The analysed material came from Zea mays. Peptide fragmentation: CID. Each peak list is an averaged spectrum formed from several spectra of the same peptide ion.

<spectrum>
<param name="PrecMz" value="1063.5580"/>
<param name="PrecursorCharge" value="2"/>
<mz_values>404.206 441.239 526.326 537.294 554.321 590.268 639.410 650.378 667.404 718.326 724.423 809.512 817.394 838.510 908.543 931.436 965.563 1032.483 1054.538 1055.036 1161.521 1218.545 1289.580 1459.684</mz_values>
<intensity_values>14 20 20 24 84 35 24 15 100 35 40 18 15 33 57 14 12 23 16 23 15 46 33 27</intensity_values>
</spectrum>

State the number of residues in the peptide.
The peptide is 21 residues long.

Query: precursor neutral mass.
The m/z less the proton mass (1.00728), all multiplied by 2, is 2125.101 Da.

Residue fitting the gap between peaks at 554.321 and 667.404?
The gap is 113.083, which matches leucine or isoleucine (L/I), residue mass 113.084.

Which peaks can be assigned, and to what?
404.206 -> y3, 590.268 -> y5, 718.326 -> y6, 817.394 -> y7, 931.436 -> y8, 1032.483 -> y9, 1161.521 -> y10, 1218.545 -> y11, 1289.580 -> y12, 1459.684 -> y14, 441.239 -> b5, 554.321 -> b6, 667.404 -> b7, 724.423 -> b8, 908.543 -> b10, 965.563 -> b11, 537.294 -> b6-NH3, 650.378 -> b7-NH3, 526.326 -> a6, 639.410 -> a7, 1054.538 -> precursor-H2O^2, 1055.036 -> precursor-NH3^2

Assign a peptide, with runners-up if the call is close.
AGLAQLIGLAGETNVQGEEQK - almost certain, 99%

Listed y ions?
y3, y5, y6, y7, y8, y9, y10, y11, y12 and y14.